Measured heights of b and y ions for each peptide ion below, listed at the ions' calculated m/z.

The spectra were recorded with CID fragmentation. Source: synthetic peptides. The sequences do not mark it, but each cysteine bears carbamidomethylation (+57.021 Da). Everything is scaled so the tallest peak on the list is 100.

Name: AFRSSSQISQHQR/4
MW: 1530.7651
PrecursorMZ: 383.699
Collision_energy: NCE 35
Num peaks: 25
175.119 3 y1
219.113 4 b2
220.622 3 y3++
231.627 1 b4++
256.809 4 y6+++
275.143 7 b5++
299.495 4 y7+++
303.178 6 y2
318.659 6 b6++
328.167 51 y5++
357.516 2 y9+++
375.214 100 b3
439.230 63 b8++
440.236 39 y3
448.738 29 y7++
462.246 3 b4
482.746 6 b9++
487.583 44 y12+++
492.254 13 y8++
535.771 1 y9++
549.278 7 b5
568.295 4 y4
636.310 4 b6
655.327 5 y5
764.369 4 b7

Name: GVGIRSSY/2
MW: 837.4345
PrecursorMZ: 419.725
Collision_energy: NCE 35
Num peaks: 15
157.097 21 b2
182.081 11 y1
214.119 4 b3
269.113 1 y2
327.203 6 b4
329.188 1 b7++
341.680 22 y6++
356.145 2 y3
391.214 2 y7++
483.304 4 b5
512.246 20 y4
570.336 2 b6
625.330 5 y5
657.368 16 b7
682.352 100 y6

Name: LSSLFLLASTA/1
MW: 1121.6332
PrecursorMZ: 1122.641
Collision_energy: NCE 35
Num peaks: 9
548.308 4 b5
575.340 4 y6
661.392 19 b6
722.408 6 y7
774.476 33 b7
845.513 100 b8
932.545 33 b9
1009.556 8 y10
1033.593 40 b10

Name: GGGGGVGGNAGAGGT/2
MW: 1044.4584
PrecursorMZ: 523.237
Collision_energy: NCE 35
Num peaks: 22
177.087 3 y2
229.093 2 b4
234.108 4 y3
286.115 4 b5
305.146 5 y4
362.167 22 y5
385.183 86 b6
433.204 19 y6
442.204 15 b7
499.226 6 b8
547.247 7 y7
604.269 26 y8
613.269 14 b9
661.290 100 y9
684.306 34 b10
741.327 7 b11
760.358 6 y10
812.365 38 b12
817.380 6 y11
869.386 16 b13
874.401 2 y12
926.407 20 b14

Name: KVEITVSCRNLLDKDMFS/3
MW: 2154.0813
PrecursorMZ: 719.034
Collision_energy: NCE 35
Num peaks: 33
228.171 2 b2
253.118 4 y2
357.213 3 b3
384.159 1 y3
470.297 4 b4
537.292 4 b9++
571.345 3 b5
594.314 6 b10++
619.814 6 y10++
627.281 12 y5
650.856 13 b11++
670.413 4 b6
699.829 5 y11++
707.398 27 b12++
742.308 6 y6
743.345 12 y12++
757.445 5 b7
764.911 37 b13++
792.879 11 y13++
828.959 11 b14++
843.403 37 y14++
855.392 5 y7
886.472 23 b15++
899.945 28 y15++
917.476 1 b8
951.992 24 b16++
964.466 100 y16++
968.476 2 y8
1014.000 94 y17++
1025.527 5 b17++
1073.577 2 b9
1082.519 1 y9
1187.620 3 b10

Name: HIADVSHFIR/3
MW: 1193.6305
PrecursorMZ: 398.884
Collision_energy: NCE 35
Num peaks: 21
175.119 6 y1
219.111 5 b4++
251.150 21 b2
268.645 7 b5++
286.669 41 y4++
288.203 13 y2
312.161 3 b6++
322.187 40 b3
330.185 14 y5++
379.719 96 y6++
380.690 100 b7++
435.271 46 y3
437.214 45 b4
454.225 3 b8++
472.751 59 y8++
510.767 18 b9++
529.293 44 y9++
536.283 12 b5
572.330 19 y4
623.315 14 b6
659.362 10 y5

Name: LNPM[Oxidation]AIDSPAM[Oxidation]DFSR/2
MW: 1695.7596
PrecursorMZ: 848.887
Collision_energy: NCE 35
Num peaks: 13
409.219 2 y3
543.260 3 b5
656.344 9 b6
735.324 100 y13++
771.371 5 b7
792.345 1 y14++
839.372 11 y7
858.403 2 b8
926.404 11 y8
1041.431 14 y9
1154.515 5 y10
1225.552 3 y11
1469.640 1 y13

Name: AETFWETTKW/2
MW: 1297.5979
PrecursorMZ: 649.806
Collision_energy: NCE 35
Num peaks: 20
201.087 3 b2
205.097 28 y1
302.135 4 b3
332.669 1 y5++
333.192 7 y2
434.240 5 y3
449.203 4 b4
535.287 10 y4
547.761 5 b9++
549.766 6 y8++
614.288 1 y9++
635.282 14 b5
664.330 11 y5
764.325 14 b6
850.409 20 y6
865.373 6 b7
966.420 23 b8
997.478 6 y7
1094.515 100 b9
1098.526 13 y8

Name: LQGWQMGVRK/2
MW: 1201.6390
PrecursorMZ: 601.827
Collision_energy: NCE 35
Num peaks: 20
242.150 16 b2
299.171 7 b3
303.214 10 y2
359.705 1 y6++
402.282 3 y3
452.745 2 y7++
459.304 21 y4
481.255 38 y8++
485.251 5 b4
528.774 6 b9++
545.285 26 y9++
590.344 28 y5
613.309 2 b5
718.403 32 y6
744.350 3 b6
900.440 4 b8
904.482 12 y7
961.504 100 y8
1056.541 8 b9
1089.562 1 y9

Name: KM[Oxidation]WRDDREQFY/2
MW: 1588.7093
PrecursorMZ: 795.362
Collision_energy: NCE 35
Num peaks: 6
657.797 20 y9++
704.825 20 b10++
733.345 60 b5
742.352 100 y5
848.372 40 b6
857.379 100 y6